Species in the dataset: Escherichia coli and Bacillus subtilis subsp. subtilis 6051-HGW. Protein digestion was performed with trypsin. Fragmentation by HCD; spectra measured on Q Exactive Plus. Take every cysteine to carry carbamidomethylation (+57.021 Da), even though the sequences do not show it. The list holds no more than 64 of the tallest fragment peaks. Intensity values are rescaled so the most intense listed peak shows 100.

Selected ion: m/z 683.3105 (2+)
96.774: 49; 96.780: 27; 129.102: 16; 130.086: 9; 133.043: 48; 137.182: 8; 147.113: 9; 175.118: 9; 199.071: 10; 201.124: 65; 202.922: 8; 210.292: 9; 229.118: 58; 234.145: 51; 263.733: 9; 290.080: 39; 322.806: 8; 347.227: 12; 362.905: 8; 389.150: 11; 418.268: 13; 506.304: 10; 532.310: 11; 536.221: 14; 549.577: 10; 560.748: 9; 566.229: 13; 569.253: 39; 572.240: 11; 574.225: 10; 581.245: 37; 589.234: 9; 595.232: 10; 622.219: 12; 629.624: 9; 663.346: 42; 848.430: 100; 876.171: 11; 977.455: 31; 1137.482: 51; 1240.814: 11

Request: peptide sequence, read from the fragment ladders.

The 2+ precursor ion, m/z 683.3105, has neutral mass 1364.606 Da.

y ions: C-terminus first, starting mass water plus a proton (19.018):
y1 147.113: +128.095 = K
y2 234.145: +87.032 = S
y3 347.227: +113.082 = L/I
y4 418.268: +71.041 = A
y5 532.310: +114.042 = N
y6 663.346: +131.036 = M
y8 848.430: +185.084 = a mass that would fit A + N, or G + Q
y9 977.455: +129.025 = E
y10 1137.482: +160.027 = C(+57.02)
Last y ion to whole peptide (MH+): 228.13 = an unread stretch

For the b series, read from the N-terminus and start from a proton (1.007):
b2 229.118: +228.111 = a mass that would fit D + L/I, or E + V, or M + P
b3 389.150: +160.032 = C(+57.02)

Sequence with mass gaps: <228.111>CE<185.084>MNALSK. L = Leu or Ile.

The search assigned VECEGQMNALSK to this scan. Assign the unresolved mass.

Gap 228.111 -> VE (228.111)
Gap 185.084 -> GQ (185.080)
The whole peptide comes to 1364.606 Da, against 1364.606 measured.

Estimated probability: 0.99
Identified fragments: y1-18 = 129.10 | y1-17 = 130.09 | immonium C(cam) = 133.04 | y1 = 147.11 | a2 = 201.12 | b2 = 229.12 | y2 = 234.15 | int. EC = 290.08 | y3 = 347.23 | b3 = 389.15 | y4 = 418.27 | y5 = 532.31 | y10-17^2+ = 560.75 | y10^2+ = 569.25 | y6 = 663.35 | y8 = 848.43 | y9 = 977.46 | y10 = 1137.48